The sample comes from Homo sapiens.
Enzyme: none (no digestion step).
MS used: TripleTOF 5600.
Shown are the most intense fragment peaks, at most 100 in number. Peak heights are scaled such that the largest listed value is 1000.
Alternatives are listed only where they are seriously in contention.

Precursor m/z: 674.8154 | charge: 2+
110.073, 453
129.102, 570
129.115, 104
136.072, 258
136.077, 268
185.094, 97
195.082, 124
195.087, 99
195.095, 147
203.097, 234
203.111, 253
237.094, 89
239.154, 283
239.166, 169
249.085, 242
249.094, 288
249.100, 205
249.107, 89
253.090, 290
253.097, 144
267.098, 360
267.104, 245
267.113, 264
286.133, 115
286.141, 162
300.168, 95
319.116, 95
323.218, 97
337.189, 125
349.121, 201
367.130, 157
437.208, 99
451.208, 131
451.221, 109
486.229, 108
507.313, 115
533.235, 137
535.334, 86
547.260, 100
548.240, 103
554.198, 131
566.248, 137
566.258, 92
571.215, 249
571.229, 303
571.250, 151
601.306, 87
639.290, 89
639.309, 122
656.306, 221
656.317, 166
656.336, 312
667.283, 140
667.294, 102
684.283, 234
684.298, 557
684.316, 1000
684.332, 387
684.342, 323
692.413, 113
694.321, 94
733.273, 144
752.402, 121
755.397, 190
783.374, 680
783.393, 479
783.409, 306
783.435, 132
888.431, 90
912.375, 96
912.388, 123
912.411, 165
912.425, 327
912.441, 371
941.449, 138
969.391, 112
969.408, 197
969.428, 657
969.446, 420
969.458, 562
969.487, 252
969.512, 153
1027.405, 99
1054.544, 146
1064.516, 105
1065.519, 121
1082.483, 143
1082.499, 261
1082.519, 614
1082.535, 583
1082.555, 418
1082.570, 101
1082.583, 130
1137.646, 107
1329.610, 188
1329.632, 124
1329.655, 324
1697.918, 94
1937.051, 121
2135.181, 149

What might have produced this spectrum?
HDNFGIVEGLM(ox)T 0.99

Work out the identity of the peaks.
  110.073 imm(H)
  249.094 y2-H2O
  253.090 b2
  267.098 y2
  286.141 VEG internal
  349.121 b3-H2O
  367.130 b3
  437.208 y4
  548.240 y5-H2O
  554.198 b5-NH3
  566.248 y5
  571.229 b5
  656.317 a6
  667.283 b6-NH3
  684.316 b6
  783.374 b7
  912.425 b8
  941.449 a9
  969.446 b9
  1064.516 b10-H2O
  1065.519 b10-NH3
  1082.519 b10

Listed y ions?
y2, y4 and y5.

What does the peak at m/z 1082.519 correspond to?
The annotation at m/z 1082.519 is b10, which stands for the first 10 residues (HDNFGIVEGL), charge 1+.